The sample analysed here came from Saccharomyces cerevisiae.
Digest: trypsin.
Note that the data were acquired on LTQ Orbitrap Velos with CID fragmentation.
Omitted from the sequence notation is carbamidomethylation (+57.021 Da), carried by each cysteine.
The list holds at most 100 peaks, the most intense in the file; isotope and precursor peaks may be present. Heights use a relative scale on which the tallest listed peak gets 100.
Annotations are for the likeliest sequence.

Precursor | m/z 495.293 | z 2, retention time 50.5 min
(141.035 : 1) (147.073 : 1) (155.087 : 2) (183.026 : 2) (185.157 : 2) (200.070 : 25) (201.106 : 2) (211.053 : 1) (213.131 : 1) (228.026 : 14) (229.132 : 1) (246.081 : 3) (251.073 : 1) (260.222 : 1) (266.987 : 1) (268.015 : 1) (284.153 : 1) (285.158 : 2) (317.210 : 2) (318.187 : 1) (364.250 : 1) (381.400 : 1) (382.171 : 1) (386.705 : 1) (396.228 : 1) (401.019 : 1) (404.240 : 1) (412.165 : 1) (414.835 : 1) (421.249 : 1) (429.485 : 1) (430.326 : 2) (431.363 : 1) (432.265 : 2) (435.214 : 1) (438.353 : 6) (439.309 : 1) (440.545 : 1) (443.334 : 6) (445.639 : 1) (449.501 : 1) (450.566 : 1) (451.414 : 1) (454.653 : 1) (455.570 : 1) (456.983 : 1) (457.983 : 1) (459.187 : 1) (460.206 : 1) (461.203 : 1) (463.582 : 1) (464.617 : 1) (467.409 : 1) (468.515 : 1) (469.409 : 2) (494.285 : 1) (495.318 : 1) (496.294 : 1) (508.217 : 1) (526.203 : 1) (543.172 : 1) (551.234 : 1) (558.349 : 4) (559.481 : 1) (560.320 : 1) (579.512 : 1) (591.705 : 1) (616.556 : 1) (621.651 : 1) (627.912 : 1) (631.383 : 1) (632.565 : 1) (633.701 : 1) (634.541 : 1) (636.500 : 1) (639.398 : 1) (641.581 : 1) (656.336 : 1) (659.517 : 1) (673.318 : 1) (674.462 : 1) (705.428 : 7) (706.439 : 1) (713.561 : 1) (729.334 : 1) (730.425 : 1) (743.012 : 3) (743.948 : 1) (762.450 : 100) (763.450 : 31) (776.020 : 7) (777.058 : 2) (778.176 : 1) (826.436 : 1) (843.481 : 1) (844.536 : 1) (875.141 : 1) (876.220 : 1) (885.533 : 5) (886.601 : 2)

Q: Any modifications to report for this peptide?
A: No, nothing to report.

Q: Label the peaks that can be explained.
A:
y7: 762.450
y7 M+1: 763.450
y6: 705.428
y5: 558.349
y3: 317.210
b3: 285.158
y6 M+1: 706.439
b8: 843.481
b8-17: 826.436
b6-17: 656.336

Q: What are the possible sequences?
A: NIGFQIGLK (99%)

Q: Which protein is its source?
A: Trafficking protein particle complex subunit 33 (TRS33, Q99394), residues 125 to 133.

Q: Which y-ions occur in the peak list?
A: y3, y5, y6 and y7.

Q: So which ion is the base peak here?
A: Peak at m/z 762.450, assigned y7: the last 7 residues (GFQIGLK), charge 1+.